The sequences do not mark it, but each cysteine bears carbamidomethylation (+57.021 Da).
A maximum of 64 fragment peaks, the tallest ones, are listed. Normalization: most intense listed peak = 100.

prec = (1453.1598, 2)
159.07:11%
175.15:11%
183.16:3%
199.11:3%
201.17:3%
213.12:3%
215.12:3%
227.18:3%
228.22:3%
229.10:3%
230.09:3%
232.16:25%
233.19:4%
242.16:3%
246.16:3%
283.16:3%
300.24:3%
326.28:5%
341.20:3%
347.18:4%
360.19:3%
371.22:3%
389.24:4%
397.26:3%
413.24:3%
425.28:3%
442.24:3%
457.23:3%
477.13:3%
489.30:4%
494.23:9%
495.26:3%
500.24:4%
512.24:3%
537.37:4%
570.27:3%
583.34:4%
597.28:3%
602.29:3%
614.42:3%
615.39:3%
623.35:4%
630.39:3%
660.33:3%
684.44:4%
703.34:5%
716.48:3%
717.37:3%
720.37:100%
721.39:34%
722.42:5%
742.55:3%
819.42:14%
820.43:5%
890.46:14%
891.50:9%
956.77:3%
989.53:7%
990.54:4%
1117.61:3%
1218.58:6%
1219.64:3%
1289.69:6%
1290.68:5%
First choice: SDWSDNDDGLSPLDVATQVAVPEFDGR, probability 99%
Elemental formula: C124H185N33O48
Mass error: +0.0 ppm
Matched intensity: 69%
Bond coverage: 13 of 26
Observed mass: 2904.305 Da
Assignments:
159.07:11% immonium W
175.15:11% y1
183.16:3% ?
199.11:3% ?
201.17:3% ?
213.12:3% ?
215.12:3% y2-NH3
227.18:3% ?
228.22:3% ?
229.10:3% ?
230.09:3% ?
232.16:25% y2
233.19:4% ?
242.16:3% ?
246.16:3% ?
283.16:3% ?
300.24:3% ?
326.28:5% ?
341.20:3% ?
347.18:4% y3
360.19:3% ?
371.22:3% b3-H2O
389.24:4% b3
397.26:3% ?
413.24:3% ?
425.28:3% ?
442.24:3% ?
457.23:3% ?
477.13:3% y4-NH3
489.30:4% ?
494.23:9% y4
495.26:3% y4 iso1
500.24:4% ?
512.24:3% ?
537.37:4% ?
570.27:3% ?
583.34:4% ?
597.28:3% ?
602.29:3% ?
614.42:3% ?
615.39:3% ?
623.35:4% y5
630.39:3% ?
660.33:3% ?
684.44:4% ?
703.34:5% y6-NH3
716.48:3% ?
717.37:3% ?
720.37:100% y6
721.39:34% y6 iso1
722.42:5% ?
742.55:3% ?
819.42:14% y7
820.43:5% ?
890.46:14% y8
891.50:9% y8 iso1
956.77:3% ?
989.53:7% y9
990.54:4% y9 iso1
1117.61:3% y10
1218.58:6% y11
1219.64:3% y11 iso1
1289.69:6% y12
1290.68:5% y12 iso1

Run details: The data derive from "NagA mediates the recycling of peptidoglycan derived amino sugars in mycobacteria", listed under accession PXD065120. In terms of species, the sample is from Mycolicibacterium smegmatis. Conditions of this sample: material: whole cells; medium: Middlebrook 7H9; time: mid-exponential phase (OD600 0.8); genotype: wild type. Protease for the digest: trypsin. Spectrometer: Orbitrap Fusion. Fragments were measured at unit resolution, so match them within 0.5 m/z.